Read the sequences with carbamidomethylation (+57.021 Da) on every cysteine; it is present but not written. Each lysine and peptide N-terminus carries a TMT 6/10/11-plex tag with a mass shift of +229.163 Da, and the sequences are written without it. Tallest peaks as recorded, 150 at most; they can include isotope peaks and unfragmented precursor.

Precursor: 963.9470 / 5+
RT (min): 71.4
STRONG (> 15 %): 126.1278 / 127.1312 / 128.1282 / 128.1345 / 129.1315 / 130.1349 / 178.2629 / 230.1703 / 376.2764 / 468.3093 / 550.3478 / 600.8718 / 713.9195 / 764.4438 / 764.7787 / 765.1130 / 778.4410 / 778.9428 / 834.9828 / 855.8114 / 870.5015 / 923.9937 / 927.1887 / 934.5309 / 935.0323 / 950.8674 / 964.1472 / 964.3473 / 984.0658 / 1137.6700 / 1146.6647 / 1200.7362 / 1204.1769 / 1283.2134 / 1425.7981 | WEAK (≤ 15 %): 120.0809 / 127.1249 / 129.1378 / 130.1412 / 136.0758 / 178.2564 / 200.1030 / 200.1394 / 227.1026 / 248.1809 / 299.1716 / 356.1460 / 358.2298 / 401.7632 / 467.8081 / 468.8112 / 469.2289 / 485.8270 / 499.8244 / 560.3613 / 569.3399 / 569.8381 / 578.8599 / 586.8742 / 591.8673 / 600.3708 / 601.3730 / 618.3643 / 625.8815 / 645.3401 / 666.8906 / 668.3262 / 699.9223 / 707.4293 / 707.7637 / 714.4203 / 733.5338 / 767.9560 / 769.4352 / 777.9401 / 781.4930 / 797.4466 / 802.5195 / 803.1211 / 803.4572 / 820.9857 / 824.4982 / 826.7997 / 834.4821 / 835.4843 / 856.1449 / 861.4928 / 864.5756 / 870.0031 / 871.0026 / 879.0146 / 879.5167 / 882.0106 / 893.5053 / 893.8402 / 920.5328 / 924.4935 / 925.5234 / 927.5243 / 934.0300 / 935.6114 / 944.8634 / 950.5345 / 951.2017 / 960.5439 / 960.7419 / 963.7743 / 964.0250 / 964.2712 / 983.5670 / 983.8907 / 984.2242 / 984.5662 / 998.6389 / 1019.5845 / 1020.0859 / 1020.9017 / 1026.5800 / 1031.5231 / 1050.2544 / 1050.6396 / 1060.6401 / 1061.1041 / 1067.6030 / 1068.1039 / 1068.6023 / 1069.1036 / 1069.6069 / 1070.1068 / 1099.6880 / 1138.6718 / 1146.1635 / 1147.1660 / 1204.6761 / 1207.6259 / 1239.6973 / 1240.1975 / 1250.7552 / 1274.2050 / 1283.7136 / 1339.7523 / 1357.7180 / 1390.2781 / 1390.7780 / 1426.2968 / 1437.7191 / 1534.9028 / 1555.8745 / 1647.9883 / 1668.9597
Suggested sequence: QSKPVTTPEEIAQVATISANGDKDIGNIISDAMKK (0.99)
Modifications: only the fixed ones
Cleavages seen: 24 of 34
Order not fixed by the main ion series: S2-K3, P4-V5, P8-E9, T16-N20, G21-D22, G26-I28
Assigned peaks:
  376.28 y1
  733.53 y2
  864.58 y3
  935.61 y4
  468.31 y4²⁺
  1050.64 y5
  1137.67 y6
  569.34 y6²⁺
  1250.76 y7
  625.88 y7²⁺
  1534.90 y10
  767.96 y10²⁺
  1647.99 y11
  824.50 y11²⁺
  882.01 y12²⁺
  1060.64 y13²⁺
  707.43 y13³⁺
  1146.66 y15²⁺
  764.78 y15³⁺
  950.53 y21³⁺
  983.57 y22³⁺
  358.23 b1
  802.52 b3
  401.76 b3²⁺
  998.64 b5
  499.82 b5²⁺
  1099.69 b6
  550.35 b6²⁺
  1200.74 b7
  600.87 b7²⁺
  713.92 b9²⁺
  1555.87 b10
  778.44 b10²⁺
  1668.96 b11
  834.98 b11²⁺
  870.50 b12²⁺
  934.53 b13²⁺
  984.07 b14²⁺
  1019.58 b15²⁺
  1274.21 y18-NH3²⁺
  591.87 b7-H2O²⁺
  769.44 b10-H2O²⁺
  861.49 b12-H2O²⁺
  925.52 b13-H2O²⁺
  1061.10 b16-H2O²⁺
  960.54 parent-NH3⁵⁺
  200.10 int. AQ
  227.10 int. PE
  299.17 int. AQV
  356.15 int. PEE
  469.23 int. PEEI
  645.34 int. GDKD
  668.33 int. PEEIAQ
  230.17 tag ion
  126.13 reporter ion
  127.12 reporter ion
  127.13 reporter ion
  128.13 reporter ion
  128.13 reporter ion
  129.13 reporter ion
  129.14 reporter ion
  130.13 reporter ion
  130.14 reporter ion
  468.81 y4²⁺ 13C
  569.84 y6²⁺ 13C
  601.37 b7²⁺ 13C
  707.76 y13³⁺ 13C
  714.42 b9²⁺ 13C
  765.11 y15³⁺ 13C
  778.94 b10²⁺ 13C
  835.48 b11²⁺ 13C
  871.00 b12²⁺ 13C
  935.03 b13²⁺ 13C
  960.74 parent-NH3⁵⁺ 13C
  984.57 b14²⁺ 13C
  1020.09 b15²⁺ 13C
  1138.67 y6 13C
  1147.17 y15²⁺ 13C

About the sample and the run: organism=Cricetulus griseus. Digested with trypsin. Instrument: Orbitrap Fusion Lumos, HCD.